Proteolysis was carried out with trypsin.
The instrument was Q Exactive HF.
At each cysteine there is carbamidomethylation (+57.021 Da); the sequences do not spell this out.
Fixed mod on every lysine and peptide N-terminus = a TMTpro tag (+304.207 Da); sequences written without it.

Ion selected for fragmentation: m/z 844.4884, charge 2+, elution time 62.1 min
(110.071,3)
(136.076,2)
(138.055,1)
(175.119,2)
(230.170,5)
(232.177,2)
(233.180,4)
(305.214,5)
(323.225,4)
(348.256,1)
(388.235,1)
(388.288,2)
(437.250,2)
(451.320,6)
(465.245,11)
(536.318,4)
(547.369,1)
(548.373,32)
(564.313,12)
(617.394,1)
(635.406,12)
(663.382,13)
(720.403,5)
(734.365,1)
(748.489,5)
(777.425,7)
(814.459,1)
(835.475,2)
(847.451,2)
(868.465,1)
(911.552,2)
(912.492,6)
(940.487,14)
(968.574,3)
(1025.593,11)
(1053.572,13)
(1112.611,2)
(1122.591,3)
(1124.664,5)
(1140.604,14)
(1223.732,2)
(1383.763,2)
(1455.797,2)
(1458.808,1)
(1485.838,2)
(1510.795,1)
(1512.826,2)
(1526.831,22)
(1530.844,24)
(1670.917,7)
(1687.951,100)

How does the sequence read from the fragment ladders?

Precursor: m/z 844.4884; charge: 2+; neutral mass: 1686.962 Da.

y series, read from the C-terminus, beginning at water plus a proton (19.018):
y1 451.320: +432.302 = K(+304.21)
y2 548.373: +97.053 = P
y3 635.406: +87.033 = S
y4 748.489: +113.083 = L/I
y5 911.552: +163.063 = Y
y6 968.574: +57.022 = G
y7 1025.593: +57.019 = G
y8 1124.664: +99.071 = V
y9 1223.732: +99.068 = V
From the last y ion up to MH+: 464.24 = C(+57.02) with the terminal +304.21

Starting from a proton (1.007), the b series reads from the N-terminus:
b1 465.245: +464.238 = C(+57.02) with the terminal +304.21
b2 564.313: +99.068 = V
b3 663.382: +99.069 = V
b4 720.403: +57.021 = G
b5 777.425: +57.022 = G
b6 940.487: +163.062 = Y
b7 1053.572: +113.085 = L/I
b8 1140.604: +87.032 = S
Remaining mass between the last b ion and MH+ - H2O: 529.35 = a gap that may be K(+304.21) + P (this step gives no order)

So the match is CVVGGYLSPK, and its mass works out to 1686.962 Da. The steps do not tell L from I, so the letters chosen there are not shown by the ladders.

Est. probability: 0.99
Identified fragments: 136.08: Imm-Y | 305.21: cleaved tag | 437.25: a1 | 451.32: y1 | 465.25: b1 | 536.32: a2 | 548.37: y2 | 564.31: b2 | 617.39: y3-H2O | 635.41: y3 | 663.38: b3 | 720.40: b4 | 748.49: y4 | 777.43: b5 | 835.48: precursor-H2O++ | 911.55: y5 | 912.49: a6 | 940.49: b6 | 968.57: y6 | 1025.59: y7 | 1053.57: b7 | 1112.61: a8 | 1122.59: b8-H2O | 1124.66: y8 | 1140.60: b8 | 1223.73: y9